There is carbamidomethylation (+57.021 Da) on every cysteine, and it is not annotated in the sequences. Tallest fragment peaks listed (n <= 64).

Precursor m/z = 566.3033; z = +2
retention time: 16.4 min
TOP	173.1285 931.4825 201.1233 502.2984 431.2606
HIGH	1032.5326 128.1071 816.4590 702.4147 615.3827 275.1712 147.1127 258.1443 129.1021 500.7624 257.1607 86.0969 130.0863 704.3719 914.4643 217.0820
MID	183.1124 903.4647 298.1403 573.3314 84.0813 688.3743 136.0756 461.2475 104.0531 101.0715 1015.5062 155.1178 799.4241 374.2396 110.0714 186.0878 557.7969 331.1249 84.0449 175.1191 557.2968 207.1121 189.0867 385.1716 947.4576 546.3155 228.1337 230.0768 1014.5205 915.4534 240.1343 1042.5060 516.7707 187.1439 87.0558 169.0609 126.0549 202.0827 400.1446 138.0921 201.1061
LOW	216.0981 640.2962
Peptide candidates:
1) VTDNSLAGVQK (prob. 99%)
Modifications: none
Formula: C47H82N14O18
Error: -1.0 ppm
Matched intensity: 76%
Source protein: Alpha-actinin, sarcomeric (NEZAVI_LOCUS11370, A0A9P0HIU8)
Location: 236-246
Organism: Nezara viridula
Order taken from the database: none
Fragment assignments: 173.1285 -> a2, 931.4825 -> y9, 201.1233 -> b2, 502.2984 -> y5, 431.2606 -> y4, 1032.5326 -> y10, 816.4590 -> y8, 702.4147 -> y7, 615.3827 -> y6, 275.1712 -> y2, 147.1127 -> y1, 258.1443 -> y2-NH3, 129.1021 -> y1-H2O, 257.1607 -> y2-H2O, 86.0969 -> imm(L/I), 130.0863 -> y1-NH3, 914.4643 -> y9-NH3, 217.0820 -> internal TD, 183.1124 -> b2-H2O, 298.1403 -> b3-H2O, 84.0813 -> imm(K-NH3), 101.0715 -> imm(Q), 1015.5062 -> y10-NH3, 799.4241 -> y8-NH3, 374.2396 -> y3, 557.7969 -> precursor-H2O++ isotope, 331.1249 -> internal TDN, 84.0449 -> imm(Q-NH3), 557.2968 -> precursor-H2O++, 189.0867 -> internal TD-CO, 228.1337 -> internal VQ, 230.0768 -> internal DN, 1014.5205 -> y10-H2O, 516.7707 -> y10++, 87.0558 -> imm(N), 202.0827 -> internal NS

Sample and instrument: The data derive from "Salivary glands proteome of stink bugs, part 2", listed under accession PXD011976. Derived from Nezara viridula. Experimental condition: material: salivary glands; sex and stage: mature female; extract: soluble protein extract, trypsin digest. Protease for the digest: trypsin. Instrument for these spectra: Q Exactive Plus.